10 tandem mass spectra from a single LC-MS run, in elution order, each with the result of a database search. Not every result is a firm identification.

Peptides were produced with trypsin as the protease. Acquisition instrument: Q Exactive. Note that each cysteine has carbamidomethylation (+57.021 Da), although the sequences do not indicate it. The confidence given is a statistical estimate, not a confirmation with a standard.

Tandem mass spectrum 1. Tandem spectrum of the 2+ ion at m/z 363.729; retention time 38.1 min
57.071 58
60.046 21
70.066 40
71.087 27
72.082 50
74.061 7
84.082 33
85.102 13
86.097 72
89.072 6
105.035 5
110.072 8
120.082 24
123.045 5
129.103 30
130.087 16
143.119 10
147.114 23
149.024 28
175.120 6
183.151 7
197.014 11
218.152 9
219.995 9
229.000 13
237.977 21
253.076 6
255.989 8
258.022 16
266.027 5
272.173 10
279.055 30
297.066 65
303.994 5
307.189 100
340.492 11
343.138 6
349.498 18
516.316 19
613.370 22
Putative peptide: LPGAAGIK
Assignment confidence: 50%
Close rivals: LPGALQK - 35%
The fragments do not clearly separate these candidates.
Observed mass: 725.443 Da
Peak labels (first sequence):
57.071 58 n/a
60.046 21 n/a
70.066 40 P immonium
71.087 27 n/a
72.082 50 n/a
74.061 7 n/a
84.082 33 K-NH3 immonium
85.102 13 n/a
86.097 72 L/I immonium
89.072 6 n/a
105.035 5 n/a
110.072 8 n/a
120.082 24 n/a
123.045 5 n/a
129.103 30 y1-H2O
130.087 16 y1-NH3
143.119 10 n/a
147.114 23 y1
149.024 28 n/a
175.120 6 n/a
183.151 7 a2
197.014 11 n/a
218.152 9 n/a
219.995 9 n/a
229.000 13 n/a
237.977 21 n/a
253.076 6 n/a
255.989 8 n/a
258.022 16 n/a
266.027 5 n/a
272.173 10 n/a
279.055 30 n/a
297.066 65 n/a
303.994 5 n/a
307.189 100 y7^2+
340.492 11 n/a
343.138 6 n/a
349.498 18 n/a
516.316 19 y6
613.370 22 y7

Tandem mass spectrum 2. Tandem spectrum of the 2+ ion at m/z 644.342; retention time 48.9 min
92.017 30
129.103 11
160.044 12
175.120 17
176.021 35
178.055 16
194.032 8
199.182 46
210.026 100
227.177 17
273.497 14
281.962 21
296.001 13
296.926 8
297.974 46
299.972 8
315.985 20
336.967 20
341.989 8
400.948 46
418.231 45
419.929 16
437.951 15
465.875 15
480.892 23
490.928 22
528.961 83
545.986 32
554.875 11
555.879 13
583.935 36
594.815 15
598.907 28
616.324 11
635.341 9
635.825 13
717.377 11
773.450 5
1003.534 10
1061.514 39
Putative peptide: IISEQAEVPSSK
Assignment confidence: 90%
Theoretical neutral mass: 1286.6718 Da | Observed mass: 1286.669 Da
Peak labels:
92.017 30 n/a
129.103 11 y1-H2O
160.044 12 n/a
175.120 17 n/a
176.021 35 n/a
178.055 16 n/a
194.032 8 n/a
199.182 46 a2
210.026 100 n/a
227.177 17 b2
273.497 14 n/a
281.962 21 n/a
296.001 13 n/a
296.926 8 n/a
297.974 46 n/a
299.972 8 n/a
315.985 20 n/a
336.967 20 n/a
341.989 8 n/a
400.948 46 n/a
418.231 45 y4
419.929 16 n/a
437.951 15 n/a
465.875 15 n/a
480.892 23 n/a
490.928 22 n/a
528.961 83 n/a
545.986 32 n/a
554.875 11 n/a
555.879 13 n/a
583.935 36 n/a
594.815 15 n/a
598.907 28 n/a
616.324 11 n/a
635.341 9 precursor-H2O^2+
635.825 13 precursor-NH3^2+
717.377 11 y7
773.450 5 n/a
1003.534 10 n/a
1061.514 39 y10

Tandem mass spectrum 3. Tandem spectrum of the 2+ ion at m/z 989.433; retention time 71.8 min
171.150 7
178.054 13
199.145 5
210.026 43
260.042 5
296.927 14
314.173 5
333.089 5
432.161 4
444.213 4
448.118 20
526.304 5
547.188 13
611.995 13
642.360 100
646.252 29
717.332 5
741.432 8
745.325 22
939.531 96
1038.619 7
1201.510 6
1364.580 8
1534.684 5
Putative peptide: ADKEGLYYGQCSELCGK
Assignment confidence: 60%
Observed mass: 1976.851 Da
Peak labels:
171.150 7 n/a
178.054 13 n/a
199.145 5 n/a
210.026 43 n/a
260.042 5 n/a
296.927 14 n/a
314.173 5 n/a
333.089 5 n/a
432.161 4 n/a
444.213 4 b4
448.118 20 n/a
526.304 5 n/a
547.188 13 n/a
611.995 13 n/a
642.360 100 n/a
646.252 29 n/a
717.332 5 n/a
741.432 8 n/a
745.325 22 n/a
939.531 96 n/a
1038.619 7 n/a
1201.510 6 y10
1364.580 8 y11
1534.684 5 y13

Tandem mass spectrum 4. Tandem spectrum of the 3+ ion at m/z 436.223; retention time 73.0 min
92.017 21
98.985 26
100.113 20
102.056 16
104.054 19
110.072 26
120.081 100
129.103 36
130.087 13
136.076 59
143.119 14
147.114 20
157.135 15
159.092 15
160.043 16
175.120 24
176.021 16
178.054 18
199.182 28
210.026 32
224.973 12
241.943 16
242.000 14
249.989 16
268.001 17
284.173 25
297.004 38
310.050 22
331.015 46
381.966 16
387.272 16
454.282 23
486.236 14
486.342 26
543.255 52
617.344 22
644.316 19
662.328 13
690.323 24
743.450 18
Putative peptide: REAEGFYAVHK
Assignment confidence: 99%
Theoretical neutral mass: 1305.6466 Da | Observed mass: 1305.647 Da
Peak labels:
92.017 21 n/a
98.985 26 n/a
100.113 20 n/a
102.056 16 E immonium
104.054 19 n/a
110.072 26 H immonium
120.081 100 F immonium
129.103 36 y1-H2O
130.087 13 y1-NH3
136.076 59 Y immonium
143.119 14 n/a
147.114 20 y1
157.135 15 n/a
159.092 15 n/a
160.043 16 n/a
175.120 24 n/a
176.021 16 n/a
178.054 18 n/a
199.182 28 n/a
210.026 32 n/a
224.973 12 n/a
241.943 16 n/a
242.000 14 n/a
249.989 16 n/a
268.001 17 n/a
284.173 25 y2
297.004 38 n/a
310.050 22 n/a
331.015 46 n/a
381.966 16 n/a
387.272 16 n/a
454.282 23 y4
486.236 14 b4
486.342 26 n/a
543.255 52 b5
617.344 22 y5
644.316 19 n/a
662.328 13 a6
690.323 24 b6
743.450 18 n/a

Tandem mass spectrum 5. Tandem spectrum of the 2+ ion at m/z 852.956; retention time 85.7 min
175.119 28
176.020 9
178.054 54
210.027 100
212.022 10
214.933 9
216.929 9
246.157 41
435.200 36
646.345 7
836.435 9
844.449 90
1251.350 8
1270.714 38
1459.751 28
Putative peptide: RYDAVINQVGITEAR
Assignment confidence: 90%
Theoretical neutral mass: 1703.8955 Da | Observed mass: 1703.897 Da
Peak labels:
175.119 28 y1
176.020 9 n/a
178.054 54 n/a
210.027 100 n/a
212.022 10 n/a
214.933 9 n/a
216.929 9 n/a
246.157 41 y2
435.200 36 b3
646.345 7 y6
836.435 9 n/a
844.449 90 precursor-NH3^2+
1251.350 8 n/a
1270.714 38 y12
1459.751 28 b13

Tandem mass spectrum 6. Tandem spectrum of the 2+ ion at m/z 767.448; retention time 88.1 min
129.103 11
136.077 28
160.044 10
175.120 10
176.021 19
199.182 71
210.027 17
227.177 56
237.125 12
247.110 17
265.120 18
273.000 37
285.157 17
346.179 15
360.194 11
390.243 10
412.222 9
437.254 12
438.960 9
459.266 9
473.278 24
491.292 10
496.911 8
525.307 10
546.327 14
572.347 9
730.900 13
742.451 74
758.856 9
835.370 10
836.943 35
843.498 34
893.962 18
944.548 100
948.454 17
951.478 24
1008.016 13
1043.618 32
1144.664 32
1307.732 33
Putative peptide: LIYTVTTPVSQIAK
Assignment confidence: 99%
Theoretical neutral mass: 1532.8814 Da | Observed mass: 1532.881 Da
Peak labels:
129.103 11 y1-H2O
136.077 28 Y immonium
160.044 10 n/a
175.120 10 n/a
176.021 19 n/a
199.182 71 a2
210.027 17 n/a
227.177 56 b2
237.125 12 internal-YT-CO
247.110 17 internal-YT-H2O
265.120 18 internal-YT
273.000 37 n/a
285.157 17 n/a
346.179 15 n/a
360.194 11 n/a
390.243 10 b3
412.222 9 internal-PVSQ
437.254 12 n/a
438.960 9 n/a
459.266 9 n/a
473.278 24 b4-H2O
491.292 10 b4
496.911 8 n/a
525.307 10 internal-PVSQI
546.327 14 y5
572.347 9 b5-H2O
730.900 13 n/a
742.451 74 y7
758.856 9 n/a
835.370 10 n/a
836.943 35 n/a
843.498 34 y8
893.962 18 n/a
944.548 100 y9
948.454 17 n/a
951.478 24 n/a
1008.016 13 n/a
1043.618 32 y10
1144.664 32 y11
1307.732 33 y12

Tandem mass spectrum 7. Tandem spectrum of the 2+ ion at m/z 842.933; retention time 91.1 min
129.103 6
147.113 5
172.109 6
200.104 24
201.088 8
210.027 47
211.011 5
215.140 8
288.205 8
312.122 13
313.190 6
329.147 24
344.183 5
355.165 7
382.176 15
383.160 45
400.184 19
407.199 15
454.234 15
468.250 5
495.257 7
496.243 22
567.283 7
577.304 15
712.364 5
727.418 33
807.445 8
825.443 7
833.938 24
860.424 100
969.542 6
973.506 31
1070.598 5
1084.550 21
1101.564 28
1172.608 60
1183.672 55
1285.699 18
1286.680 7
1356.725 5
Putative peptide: QAEALAQLPADAVMEK
Assignment confidence: 99%
Theoretical neutral mass: 1683.8502 Da | Observed mass: 1683.851 Da
Peak labels:
129.103 6 y1-H2O
147.113 5 y1
172.109 6 a2
200.104 24 b2
201.088 8 internal-AE
210.027 47 n/a
211.011 5 n/a
215.140 8 n/a
288.205 8 n/a
312.122 13 b3-NH3
313.190 6 internal-LAQ
329.147 24 b3
344.183 5 n/a
355.165 7 internal-PADA
382.176 15 b4-H2O
383.160 45 b4-NH3
400.184 19 b4
407.199 15 y3
454.234 15 internal-PADAV
468.250 5 n/a
495.257 7 b5-H2O
496.243 22 b5-NH3
567.283 7 b6-NH3
577.304 15 y5
712.364 5 b7
727.418 33 n/a
807.445 8 b8-H2O
825.443 7 b8
833.938 24 precursor-H2O^2+
860.424 100 y8
969.542 6 n/a
973.506 31 y9
1070.598 5 n/a
1084.550 21 y10-NH3
1101.564 28 y10
1172.608 60 y11
1183.672 55 n/a
1285.699 18 y12
1286.680 7 n/a
1356.725 5 y13

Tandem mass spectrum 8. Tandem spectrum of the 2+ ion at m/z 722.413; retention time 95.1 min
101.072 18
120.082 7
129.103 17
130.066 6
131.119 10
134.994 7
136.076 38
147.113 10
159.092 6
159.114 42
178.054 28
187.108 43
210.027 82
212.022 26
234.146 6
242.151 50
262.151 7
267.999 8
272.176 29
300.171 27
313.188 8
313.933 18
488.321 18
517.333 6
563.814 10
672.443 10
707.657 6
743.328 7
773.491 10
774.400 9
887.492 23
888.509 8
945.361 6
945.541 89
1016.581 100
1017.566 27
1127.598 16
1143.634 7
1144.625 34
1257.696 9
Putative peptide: SVLQAGDTAILLSR
Assignment confidence: 99%
Theoretical neutral mass: 1442.8093 Da | Observed mass: 1442.811 Da
Peak labels:
101.072 18 Q immonium
120.082 7 n/a
129.103 17 n/a
130.066 6 n/a
131.119 10 n/a
134.994 7 n/a
136.076 38 n/a
147.113 10 n/a
159.092 6 n/a
159.114 42 a2
178.054 28 n/a
187.108 43 b2
210.027 82 n/a
212.022 26 n/a
234.146 6 n/a
242.151 50 internal-LQ
262.151 7 y2
267.999 8 n/a
272.176 29 n/a
300.171 27 n/a
313.188 8 internal-LQA
313.933 18 n/a
488.321 18 y4
517.333 6 n/a
563.814 10 y11-H2O^2+
672.443 10 y6
707.657 6 n/a
743.328 7 n/a
773.491 10 y7
774.400 9 n/a
887.492 23 n/a
888.509 8 y8
945.361 6 n/a
945.541 89 y9
1016.581 100 y10
1017.566 27 n/a
1127.598 16 y11-NH3
1143.634 7 n/a
1144.625 34 y11
1257.696 9 n/a

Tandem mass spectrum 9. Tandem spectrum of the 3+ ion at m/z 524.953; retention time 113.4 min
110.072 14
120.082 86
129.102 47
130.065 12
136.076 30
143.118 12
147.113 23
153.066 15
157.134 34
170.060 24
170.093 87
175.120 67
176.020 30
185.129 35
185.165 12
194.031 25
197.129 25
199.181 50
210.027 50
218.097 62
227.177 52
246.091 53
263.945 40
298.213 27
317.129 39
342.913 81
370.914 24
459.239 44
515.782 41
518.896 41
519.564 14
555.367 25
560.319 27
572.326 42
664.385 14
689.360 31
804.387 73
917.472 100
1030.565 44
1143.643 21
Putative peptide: NMAILILDEAGKER
Assignment confidence: 99%
Theoretical neutral mass: 1571.8341 Da | Observed mass: 1571.837 Da
Peak labels:
110.072 14 n/a
120.082 86 n/a
129.102 47 n/a
130.065 12 n/a
136.076 30 n/a
143.118 12 n/a
147.113 23 n/a
153.066 15 n/a
157.134 34 internal-AI-CO
170.060 24 n/a
170.093 87 n/a
175.120 67 y1
176.020 30 n/a
185.129 35 internal-AI
185.165 12 n/a
194.031 25 n/a
197.129 25 n/a
199.181 50 internal-IL-CO
210.027 50 n/a
218.097 62 a2
227.177 52 internal-IL
246.091 53 b2
263.945 40 n/a
298.213 27 internal-AIL
317.129 39 b3
342.913 81 n/a
370.914 24 n/a
459.239 44 y8^2+
515.782 41 y9^2+
518.896 41 n/a
519.564 14 n/a
555.367 25 n/a
560.319 27 y5
572.326 42 y10^2+
664.385 14 y12^2+
689.360 31 y6
804.387 73 y7
917.472 100 y8
1030.565 44 y9
1143.643 21 y10

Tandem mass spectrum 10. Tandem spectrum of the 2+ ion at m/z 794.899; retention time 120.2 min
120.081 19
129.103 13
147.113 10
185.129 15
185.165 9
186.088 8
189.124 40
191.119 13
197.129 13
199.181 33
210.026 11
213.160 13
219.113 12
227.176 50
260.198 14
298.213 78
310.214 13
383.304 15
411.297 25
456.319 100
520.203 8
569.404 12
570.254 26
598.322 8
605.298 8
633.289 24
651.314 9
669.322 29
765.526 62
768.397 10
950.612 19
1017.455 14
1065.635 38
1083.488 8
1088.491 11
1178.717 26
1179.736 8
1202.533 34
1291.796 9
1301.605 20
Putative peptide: AFGEDLPESAANVVLG
Assignment confidence: 99%
Theoretical neutral mass: 1587.7781 Da | Observed mass: 1587.783 Da
Peak labels:
120.081 19 F immonium
129.103 13 n/a
147.113 10 n/a
185.129 15 n/a
185.165 9 n/a
186.088 8 n/a
189.124 40 y2
191.119 13 a2
197.129 13 n/a
199.181 33 n/a
210.026 11 n/a
213.160 13 n/a
219.113 12 b2
227.176 50 n/a
260.198 14 n/a
298.213 78 n/a
310.214 13 n/a
383.304 15 n/a
411.297 25 n/a
456.319 100 n/a
520.203 8 b5
569.404 12 n/a
570.254 26 internal-PESAAN
598.322 8 n/a
605.298 8 a6
633.289 24 b6
651.314 9 n/a
669.322 29 n/a
765.526 62 n/a
768.397 10 n/a
950.612 19 n/a
1017.455 14 b10
1065.635 38 n/a
1083.488 8 n/a
1088.491 11 b11
1178.717 26 n/a
1179.736 8 n/a
1202.533 34 b12
1291.796 9 n/a
1301.605 20 b13
Likely also present: LLALLDGQPVIPVLK [z=2] - y1 at 147.113, b2 at 227.176, y2 at 260.198, b3 at 298.213, b4 at 411.297, y4 at 456.319, y5 at 569.404, y7 at 765.526, y10 at 1065.635, y11 at 1178.717, y12 at 1291.796